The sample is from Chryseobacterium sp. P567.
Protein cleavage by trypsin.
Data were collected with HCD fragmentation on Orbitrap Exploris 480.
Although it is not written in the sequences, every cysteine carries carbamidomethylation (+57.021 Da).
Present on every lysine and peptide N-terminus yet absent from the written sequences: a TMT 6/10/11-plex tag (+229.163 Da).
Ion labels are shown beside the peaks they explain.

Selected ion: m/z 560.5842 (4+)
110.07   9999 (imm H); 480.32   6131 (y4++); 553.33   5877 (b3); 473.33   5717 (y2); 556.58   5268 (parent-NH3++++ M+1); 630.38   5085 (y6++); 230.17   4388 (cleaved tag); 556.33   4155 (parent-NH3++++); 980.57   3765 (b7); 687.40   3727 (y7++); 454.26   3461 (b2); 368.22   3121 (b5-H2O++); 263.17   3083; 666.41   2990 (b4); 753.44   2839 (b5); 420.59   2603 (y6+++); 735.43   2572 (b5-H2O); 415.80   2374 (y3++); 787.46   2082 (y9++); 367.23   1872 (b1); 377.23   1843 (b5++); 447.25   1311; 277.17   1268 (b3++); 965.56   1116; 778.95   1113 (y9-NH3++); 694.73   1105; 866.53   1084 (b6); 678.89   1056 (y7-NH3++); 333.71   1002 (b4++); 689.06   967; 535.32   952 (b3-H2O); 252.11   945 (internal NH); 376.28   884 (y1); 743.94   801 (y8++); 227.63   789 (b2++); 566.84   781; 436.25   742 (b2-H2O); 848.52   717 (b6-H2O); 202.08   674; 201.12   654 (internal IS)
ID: HSVISLNHYEKPK
Est. probability: 99%
Other possibilities: none found
PTMs: only the fixed ones
Molecular formula: C94[13C]12H170N23[15N]3O26
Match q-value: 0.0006
Measured neutral mass: 2238.308 Da